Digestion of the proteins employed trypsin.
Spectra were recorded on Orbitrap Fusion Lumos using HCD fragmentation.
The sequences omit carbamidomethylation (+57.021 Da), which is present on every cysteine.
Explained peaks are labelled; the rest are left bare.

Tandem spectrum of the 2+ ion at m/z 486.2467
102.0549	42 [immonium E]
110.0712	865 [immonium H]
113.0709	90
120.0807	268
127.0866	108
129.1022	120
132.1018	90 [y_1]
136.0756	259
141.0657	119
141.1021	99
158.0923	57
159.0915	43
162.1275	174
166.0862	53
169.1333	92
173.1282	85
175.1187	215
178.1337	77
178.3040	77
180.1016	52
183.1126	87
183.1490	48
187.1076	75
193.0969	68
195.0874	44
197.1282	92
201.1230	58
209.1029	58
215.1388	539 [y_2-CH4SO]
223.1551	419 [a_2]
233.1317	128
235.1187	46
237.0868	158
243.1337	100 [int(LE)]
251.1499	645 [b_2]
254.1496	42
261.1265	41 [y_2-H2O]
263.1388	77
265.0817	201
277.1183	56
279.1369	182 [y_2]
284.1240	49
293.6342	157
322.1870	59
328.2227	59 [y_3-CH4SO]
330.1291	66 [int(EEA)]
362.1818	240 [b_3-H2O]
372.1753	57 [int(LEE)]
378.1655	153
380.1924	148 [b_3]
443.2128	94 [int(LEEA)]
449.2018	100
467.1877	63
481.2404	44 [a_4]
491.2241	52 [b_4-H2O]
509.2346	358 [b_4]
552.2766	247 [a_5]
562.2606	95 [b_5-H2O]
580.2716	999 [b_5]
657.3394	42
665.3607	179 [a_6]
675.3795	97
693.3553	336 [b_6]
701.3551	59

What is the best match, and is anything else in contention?
HLEEAIM[Oxidation]L, 99%

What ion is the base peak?
m/z 580.2716 is b_5: the first 5 residues (HLEEA), charge 1+.

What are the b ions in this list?
b2, b3, b4, b5 and b6.